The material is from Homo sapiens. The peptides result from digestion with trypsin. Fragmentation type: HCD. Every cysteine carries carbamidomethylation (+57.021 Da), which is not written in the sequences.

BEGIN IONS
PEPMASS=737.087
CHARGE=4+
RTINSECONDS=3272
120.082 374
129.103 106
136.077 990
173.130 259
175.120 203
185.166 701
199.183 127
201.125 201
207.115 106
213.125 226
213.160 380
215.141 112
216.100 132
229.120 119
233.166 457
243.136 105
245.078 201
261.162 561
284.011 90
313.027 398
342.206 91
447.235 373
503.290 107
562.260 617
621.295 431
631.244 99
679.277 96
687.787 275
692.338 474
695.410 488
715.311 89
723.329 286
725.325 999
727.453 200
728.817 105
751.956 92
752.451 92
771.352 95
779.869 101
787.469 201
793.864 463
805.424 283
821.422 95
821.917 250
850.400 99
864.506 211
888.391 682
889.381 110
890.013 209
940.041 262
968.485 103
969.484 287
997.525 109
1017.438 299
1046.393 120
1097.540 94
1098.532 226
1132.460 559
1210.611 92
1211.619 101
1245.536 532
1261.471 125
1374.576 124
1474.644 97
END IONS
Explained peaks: 725.325 = y6, 136.077 = imm. Y, 185.166 = a2, 888.391 = y7, 562.260 = y5, 1132.460 = y9, 1245.536 = y10, 793.864 = y13²⁺, 213.160 = b2, 120.082 = imm. F, 447.235 = y4, 1017.438 = y8, 175.120 = y1, 201.125 = internal N[Deamidated]L-CO, 245.078 = internal DE, 216.100 = internal TN, 229.120 = internal N[Deamidated]L, 215.141 = internal IT, 728.817 = b14-H2O²⁺, 342.206 = internal N[Deamidated]LI
Rank 1: VITNFDSGHDTDGN[Deamidated]LIIDEYYDNTGR, probability 40% or VITN[Deamidated]FDSGHDTDGNLIIDEYYDNTGR, probability 35% or VITNFDSGHDTDGNLIIDEYYDNTGR isolated at M+1, probability 10%
From protein: Protein-glutamine gamma-glutamyltransferase 5 (TGM5, O43548) | Protein positions: 298-323 | Protein's organism: Homo sapiens | Precursor neutral mass: 2944.319 Da